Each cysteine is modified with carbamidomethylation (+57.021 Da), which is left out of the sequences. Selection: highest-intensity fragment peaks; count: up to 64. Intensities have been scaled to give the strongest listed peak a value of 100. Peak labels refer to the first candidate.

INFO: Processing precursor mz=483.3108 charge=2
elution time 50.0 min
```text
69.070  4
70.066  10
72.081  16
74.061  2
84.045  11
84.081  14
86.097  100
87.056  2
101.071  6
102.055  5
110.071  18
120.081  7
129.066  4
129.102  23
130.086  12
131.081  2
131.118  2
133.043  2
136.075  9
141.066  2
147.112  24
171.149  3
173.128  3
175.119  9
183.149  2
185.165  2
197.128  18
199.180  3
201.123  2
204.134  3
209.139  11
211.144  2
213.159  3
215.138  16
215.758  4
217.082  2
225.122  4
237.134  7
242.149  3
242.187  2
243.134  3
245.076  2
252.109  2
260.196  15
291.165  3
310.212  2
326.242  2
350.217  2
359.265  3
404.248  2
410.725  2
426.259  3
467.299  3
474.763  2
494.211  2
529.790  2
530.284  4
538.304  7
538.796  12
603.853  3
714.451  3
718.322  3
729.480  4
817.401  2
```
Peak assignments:
imm. V	72.081
imm. K-NH3	84.081
imm. L/I	86.097
imm. H	110.071
y1-H2O	129.102
y1-NH3	130.086
y1	147.112
internal LS-CO	173.128
internal VI-CO	185.165
internal LS	201.123
y2	204.134
a2	209.139
internal VI	213.159
b2	237.134
y3	291.165
internal VIL	326.242
b3	350.217
y4	404.248
y7	729.480
Interpretation: HVILVLSGK
Estimated confidence: confident
Also possible: none found
Modifications: none
Formula: C45H80N12O11
Mass error: +0.1 ppm
Share of listed intensity explained: 54%
Bond coverage: 6 of 8
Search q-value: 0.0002
Measured neutral mass: 964.607 Da
Residues the ladder does not order: H1-V2, L4-V5

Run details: Proteins were cut into peptides with trypsin. Tandem mass spectra were obtained on Q Exactive HF-X by means of HCD fragmentation.